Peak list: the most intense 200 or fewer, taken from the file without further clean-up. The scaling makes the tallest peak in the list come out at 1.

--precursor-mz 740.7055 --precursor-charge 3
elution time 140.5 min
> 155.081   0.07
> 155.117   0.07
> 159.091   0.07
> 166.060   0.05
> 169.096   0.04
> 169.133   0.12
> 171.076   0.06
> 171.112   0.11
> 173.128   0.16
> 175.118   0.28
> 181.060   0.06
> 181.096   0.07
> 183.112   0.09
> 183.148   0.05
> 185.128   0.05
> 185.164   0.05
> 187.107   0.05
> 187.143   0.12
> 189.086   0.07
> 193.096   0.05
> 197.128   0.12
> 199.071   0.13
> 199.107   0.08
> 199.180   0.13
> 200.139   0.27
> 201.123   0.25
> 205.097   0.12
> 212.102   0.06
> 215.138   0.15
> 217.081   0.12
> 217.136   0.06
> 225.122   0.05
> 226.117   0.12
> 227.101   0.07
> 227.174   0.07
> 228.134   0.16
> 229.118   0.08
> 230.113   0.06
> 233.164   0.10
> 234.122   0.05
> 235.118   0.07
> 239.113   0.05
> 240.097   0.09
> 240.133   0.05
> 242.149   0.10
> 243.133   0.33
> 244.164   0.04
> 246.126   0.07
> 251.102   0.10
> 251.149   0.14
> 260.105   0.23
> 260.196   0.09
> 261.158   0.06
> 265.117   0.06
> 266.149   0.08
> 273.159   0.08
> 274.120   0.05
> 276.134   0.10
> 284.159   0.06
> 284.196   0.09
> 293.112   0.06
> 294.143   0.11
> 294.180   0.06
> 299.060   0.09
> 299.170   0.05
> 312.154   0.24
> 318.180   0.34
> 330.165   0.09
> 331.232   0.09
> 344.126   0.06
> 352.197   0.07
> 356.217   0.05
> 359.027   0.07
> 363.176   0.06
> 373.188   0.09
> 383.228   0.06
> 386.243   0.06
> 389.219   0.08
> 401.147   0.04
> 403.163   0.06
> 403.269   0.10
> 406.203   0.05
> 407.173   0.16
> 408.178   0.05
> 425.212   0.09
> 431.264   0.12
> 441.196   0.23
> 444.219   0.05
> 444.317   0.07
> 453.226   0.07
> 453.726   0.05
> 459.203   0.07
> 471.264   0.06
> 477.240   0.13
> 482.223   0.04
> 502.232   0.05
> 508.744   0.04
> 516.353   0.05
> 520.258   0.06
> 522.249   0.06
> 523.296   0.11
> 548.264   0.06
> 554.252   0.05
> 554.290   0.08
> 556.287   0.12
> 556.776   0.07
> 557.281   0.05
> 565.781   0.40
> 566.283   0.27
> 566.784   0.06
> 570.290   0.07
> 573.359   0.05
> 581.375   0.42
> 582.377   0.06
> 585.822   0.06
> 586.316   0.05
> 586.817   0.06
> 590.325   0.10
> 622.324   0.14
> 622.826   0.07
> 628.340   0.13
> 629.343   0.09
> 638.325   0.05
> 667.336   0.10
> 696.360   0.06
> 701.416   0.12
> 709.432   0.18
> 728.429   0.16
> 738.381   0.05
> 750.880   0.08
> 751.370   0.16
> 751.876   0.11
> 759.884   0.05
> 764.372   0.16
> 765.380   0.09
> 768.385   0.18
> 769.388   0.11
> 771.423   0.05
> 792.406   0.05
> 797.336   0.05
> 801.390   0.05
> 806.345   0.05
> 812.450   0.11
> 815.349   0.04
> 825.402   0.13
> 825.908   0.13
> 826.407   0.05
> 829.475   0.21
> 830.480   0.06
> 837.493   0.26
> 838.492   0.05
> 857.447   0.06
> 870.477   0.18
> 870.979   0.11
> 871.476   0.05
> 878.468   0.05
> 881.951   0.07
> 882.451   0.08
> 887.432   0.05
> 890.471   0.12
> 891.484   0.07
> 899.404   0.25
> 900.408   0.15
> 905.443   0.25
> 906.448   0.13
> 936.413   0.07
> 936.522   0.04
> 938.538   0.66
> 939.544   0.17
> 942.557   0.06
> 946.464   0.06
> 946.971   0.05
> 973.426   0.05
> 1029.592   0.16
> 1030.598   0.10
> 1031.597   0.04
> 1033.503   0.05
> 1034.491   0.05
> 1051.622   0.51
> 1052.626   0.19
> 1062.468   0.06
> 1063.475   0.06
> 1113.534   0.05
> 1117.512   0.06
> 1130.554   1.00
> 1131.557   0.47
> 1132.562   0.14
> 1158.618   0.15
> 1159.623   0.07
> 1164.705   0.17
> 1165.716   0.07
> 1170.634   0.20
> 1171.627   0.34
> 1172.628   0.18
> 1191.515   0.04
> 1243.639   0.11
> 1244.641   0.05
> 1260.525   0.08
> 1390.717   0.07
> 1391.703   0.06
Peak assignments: [(260.20, "y2"), (331.23, "y3"), (444.32, "y4"), (573.36, "y5"), (701.42, "y6"), (829.48, "y7"), (942.56, "y8"), (1029.59, "y9"), (251.15, "b2"), (352.20, "b3"), (556.29, "b5"), (899.40, "b8"), (1062.47, "b9"), (1191.52, "b10"), (812.45, "y7-NH3"), (441.20, "b8-H2O++"), (1260.53, "b11-H2O"), (830.48, "y7 isotope"), (900.41, "b8 isotope"), (1030.60, "y9 isotope"), (1031.60, "y9 2nd isotope"), (1063.48, "b9 isotope")]
Top hit: LHTFGPMDYESLQQELALK, probability 90%
Modified residues: none
Molecular formula: C100H154N24O31S
Theoretical neutral mass: 2219.0933 Da
Precursor error: +0.6 ppm
Share of listed intensity explained: 11%
Backbone bonds with an ion: 13 of 18
Protein's organism: Sparus aurata
Observed mass: 2219.095 Da

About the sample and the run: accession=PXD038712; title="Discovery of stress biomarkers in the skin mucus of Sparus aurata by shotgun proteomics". The specimen is from Sparus aurata. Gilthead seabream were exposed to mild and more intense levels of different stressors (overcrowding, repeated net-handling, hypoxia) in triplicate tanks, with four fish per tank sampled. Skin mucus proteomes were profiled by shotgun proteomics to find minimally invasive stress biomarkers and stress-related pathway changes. Recorded for this sample: material: skin mucus; treatment: repeated net-handling. The protease used was trypsin. Acquired on Q Exactive.